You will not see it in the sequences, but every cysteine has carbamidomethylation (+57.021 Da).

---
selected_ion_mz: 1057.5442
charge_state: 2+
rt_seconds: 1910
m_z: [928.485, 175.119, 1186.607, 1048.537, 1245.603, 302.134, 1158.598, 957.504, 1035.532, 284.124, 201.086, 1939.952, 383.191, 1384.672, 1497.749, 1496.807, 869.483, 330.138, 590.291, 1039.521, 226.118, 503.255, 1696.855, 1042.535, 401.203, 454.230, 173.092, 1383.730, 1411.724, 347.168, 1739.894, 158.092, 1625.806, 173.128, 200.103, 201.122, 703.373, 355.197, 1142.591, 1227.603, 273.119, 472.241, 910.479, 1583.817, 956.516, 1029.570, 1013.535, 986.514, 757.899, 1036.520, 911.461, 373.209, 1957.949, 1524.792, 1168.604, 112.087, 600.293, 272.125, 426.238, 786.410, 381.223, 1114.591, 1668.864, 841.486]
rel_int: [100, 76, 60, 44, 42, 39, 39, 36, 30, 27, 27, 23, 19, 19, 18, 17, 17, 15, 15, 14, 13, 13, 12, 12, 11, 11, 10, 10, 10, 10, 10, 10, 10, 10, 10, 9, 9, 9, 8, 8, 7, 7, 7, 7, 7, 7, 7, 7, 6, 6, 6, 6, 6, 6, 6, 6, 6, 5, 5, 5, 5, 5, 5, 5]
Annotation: Imm-R-NH3 (112.09) | y1-NH3 (158.09) | a2 (173.09) | internal TV-CO (173.13) | y1 (175.12) | internal AQ (200.10) | b2 (201.09) | internal TV (201.12) | internal PQ (226.12) | internal VGD (272.13) | y2-NH3 (273.12) | b3-H2O (284.12) | b3 (302.13) | y3-NH3 (330.14) | y3 (347.17) | a4 (373.21) | b4-H2O (383.19) | b4 (401.20) | b5-H2O (454.23) | b5 (472.24) | y5 (503.26) | y6 (590.29) | b6 (600.29) | y7 (703.37) | y14 2+ (757.90) | a8 (841.49) | b8 (869.48) | y9-H2O (910.48) | y9-NH3 (911.46) | y9 (928.49) | b9 (956.52) | y18 2+ (957.50) | y10-H2O (1039.52) | precursor-H2O 2+ (1048.54) | b11-H2O (1168.60) | b11 (1186.61) | y12-H2O (1227.60) | y12 (1245.60) | a13 (1383.73) | y13-NH3 (1384.67) | b13 (1411.72) | a14 (1496.81) | y14-NH3 (1497.75) | b14 (1524.79) | y15-NH3 (1625.81) | b16 (1668.86) | y16-NH3 (1696.86) | b19 (1939.95)
Best candidate: AETVAQLRSTEPQLSGVGDR (very high)
Mods: none | Elemental formula: C87H148N28O33 | Intensity explained: 84% | Bond coverage: 14 of 19 | Measured neutral mass: 2113.074 Da

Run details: Recorded for this sample: run type: standard. Fragmentation was done with HCD. No biological sample was used; the peptides were synthesised.